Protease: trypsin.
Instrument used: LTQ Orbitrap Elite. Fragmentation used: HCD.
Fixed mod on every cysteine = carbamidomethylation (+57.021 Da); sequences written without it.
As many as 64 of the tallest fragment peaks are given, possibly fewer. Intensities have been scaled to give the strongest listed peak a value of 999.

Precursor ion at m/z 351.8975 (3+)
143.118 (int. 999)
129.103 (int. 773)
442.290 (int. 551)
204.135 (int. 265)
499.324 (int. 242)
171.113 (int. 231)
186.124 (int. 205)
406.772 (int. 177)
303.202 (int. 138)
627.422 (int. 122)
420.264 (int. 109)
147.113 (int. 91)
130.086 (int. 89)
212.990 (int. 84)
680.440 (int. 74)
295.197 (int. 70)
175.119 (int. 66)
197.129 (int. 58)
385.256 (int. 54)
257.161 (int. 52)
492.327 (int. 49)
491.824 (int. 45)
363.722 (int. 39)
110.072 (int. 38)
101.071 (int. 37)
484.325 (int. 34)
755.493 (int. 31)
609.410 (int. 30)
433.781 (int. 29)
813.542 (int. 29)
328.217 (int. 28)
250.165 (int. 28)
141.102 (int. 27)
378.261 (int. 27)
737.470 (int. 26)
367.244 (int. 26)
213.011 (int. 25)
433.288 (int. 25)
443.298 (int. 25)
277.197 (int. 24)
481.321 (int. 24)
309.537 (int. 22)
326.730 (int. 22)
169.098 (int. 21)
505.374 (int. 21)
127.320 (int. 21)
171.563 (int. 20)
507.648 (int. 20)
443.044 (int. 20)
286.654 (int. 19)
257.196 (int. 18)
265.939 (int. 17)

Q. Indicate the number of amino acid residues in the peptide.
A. Residues: 11.

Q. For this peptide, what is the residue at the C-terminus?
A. Lysine [K].

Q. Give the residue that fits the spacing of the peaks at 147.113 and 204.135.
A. Measured gap 57.022 versus residue mass 57.021: a match to glycine (G).

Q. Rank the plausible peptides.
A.
- AVAGKKPVVGK (confidence 99%)

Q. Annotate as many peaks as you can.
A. 143.118 -> a2, 129.103 -> y1-H2O, 442.290 -> y9 2+, 204.135 -> y2, 499.324 -> y5, 171.113 -> b2, 186.124 -> y2-H2O, 406.772 -> y8 2+, 303.202 -> y3, 627.422 -> y6, 147.113 -> y1, 130.086 -> y1-NH3, 295.197 -> y9 3+, 197.129 -> PV internal, 385.256 -> AGKK internal, 257.161 -> AGK internal, 492.327 -> y10 2+ iso1, 491.824 -> y10 2+, 433.781 -> y9-NH3 2+, 328.217 -> y10 3+, 250.165 -> y5 2+, 378.261 -> y7 2+, 257.196 -> KK internal